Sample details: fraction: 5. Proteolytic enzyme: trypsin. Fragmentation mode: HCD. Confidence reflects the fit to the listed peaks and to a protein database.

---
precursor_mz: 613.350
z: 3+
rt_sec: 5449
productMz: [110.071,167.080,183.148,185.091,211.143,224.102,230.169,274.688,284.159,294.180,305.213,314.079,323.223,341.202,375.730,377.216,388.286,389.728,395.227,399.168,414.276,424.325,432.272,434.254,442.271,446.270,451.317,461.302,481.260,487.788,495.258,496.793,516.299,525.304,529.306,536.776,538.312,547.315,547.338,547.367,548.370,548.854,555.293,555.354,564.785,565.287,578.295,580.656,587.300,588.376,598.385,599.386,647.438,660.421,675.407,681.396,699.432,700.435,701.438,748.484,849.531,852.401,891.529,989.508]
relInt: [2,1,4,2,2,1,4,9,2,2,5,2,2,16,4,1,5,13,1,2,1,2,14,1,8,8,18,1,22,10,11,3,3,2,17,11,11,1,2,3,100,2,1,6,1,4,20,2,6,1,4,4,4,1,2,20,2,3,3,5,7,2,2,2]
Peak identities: 451.32 (y1 +K[TMTpro]), 548.37 (y2 +P), 274.69 (y2 2+), 647.44 (y3 +V), 748.48 (y4 +T), 849.53 (y5 +T), 442.27 (b1 +[TMTpro]-H), 555.35 (b2 +L), 989.51 (b6), 495.26 (b6 2+), 681.40 (b4-H3PO4), 341.20 (b4-H3PO4 2+), 389.73 (b5-H3PO4 2+), 891.53 (b6-H3PO4), 446.27 (b6-H3PO4 2+), 496.79 (b7-H3PO4 2+), 536.78 (b7-H2O 2+), 547.32 (b8-H3PO4 2+), 587.30 (b8-H2O 2+), 414.28 (a1), 183.15 (PI-CO internal), 211.14 (PI internal), 110.07 (imm H), 305.21 (intact tag)
Suggested sequence: [TMTpro]-HLGS[Phospho]PITTVPK[TMTpro]
Assignment confidence: confident, 98%
Mods: a TMTpro tag on the N-terminus, phosphorylation on S4 and a TMTpro tag on K11
Elemental formula: C68[13C]14H139N16[15N]4O24P
Theoretical neutral mass: 1837.0360 Da